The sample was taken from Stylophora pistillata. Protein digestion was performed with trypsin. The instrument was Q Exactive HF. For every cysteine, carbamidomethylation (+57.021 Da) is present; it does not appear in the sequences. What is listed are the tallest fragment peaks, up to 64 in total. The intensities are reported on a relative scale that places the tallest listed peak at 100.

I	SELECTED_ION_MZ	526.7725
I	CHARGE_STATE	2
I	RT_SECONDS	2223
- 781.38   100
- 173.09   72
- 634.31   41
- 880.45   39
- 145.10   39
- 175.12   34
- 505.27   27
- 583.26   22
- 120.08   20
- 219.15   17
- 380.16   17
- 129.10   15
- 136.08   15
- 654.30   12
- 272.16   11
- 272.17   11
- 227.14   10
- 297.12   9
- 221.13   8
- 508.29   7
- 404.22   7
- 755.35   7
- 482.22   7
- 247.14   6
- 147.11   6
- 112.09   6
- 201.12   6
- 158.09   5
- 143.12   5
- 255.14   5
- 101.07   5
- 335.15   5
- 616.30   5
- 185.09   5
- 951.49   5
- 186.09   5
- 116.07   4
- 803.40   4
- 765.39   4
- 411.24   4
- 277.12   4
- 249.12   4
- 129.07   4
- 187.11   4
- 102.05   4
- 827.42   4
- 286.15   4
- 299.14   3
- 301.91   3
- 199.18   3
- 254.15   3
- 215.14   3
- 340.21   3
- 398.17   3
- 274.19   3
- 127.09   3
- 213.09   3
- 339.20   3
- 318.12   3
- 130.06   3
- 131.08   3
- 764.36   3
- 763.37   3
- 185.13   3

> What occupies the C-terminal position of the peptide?
R, arginine.

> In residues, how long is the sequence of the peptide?
9 residues in total.

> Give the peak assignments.
175.12 is y1, 404.22 is y3, 505.27 is y4, 634.31 is y5, 781.38 is y6, 880.45 is y7, 951.49 is y8, 173.09 is b2, 272.16 is b3, 158.09 is y1-NH3, 286.15 is y2-NH3, 616.30 is y5-H2O, 763.37 is y6-H2O, 254.15 is b3-H2O, 145.10 is a2, 219.15 is internal-VF-CO, 247.14 is internal-VF, 249.12 is internal-FE-CO, 277.12 is internal-FE, 101.07 is immonium Q, 102.05 is immonium E, 112.09 is immonium R-NH3, 120.08 is immonium F

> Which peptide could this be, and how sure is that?
TAVFETTQR 99%

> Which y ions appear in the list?
y1, y3, y4, y5, y6, y7 and y8.

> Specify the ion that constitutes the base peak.
m/z 781.38 corresponds to y6, i.e. the last 6 residues (FETTQR), charge 1+.

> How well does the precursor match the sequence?
Against the calculated m/z of 526.7722, the error is +0.6 ppm.

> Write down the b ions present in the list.
b2 and b3.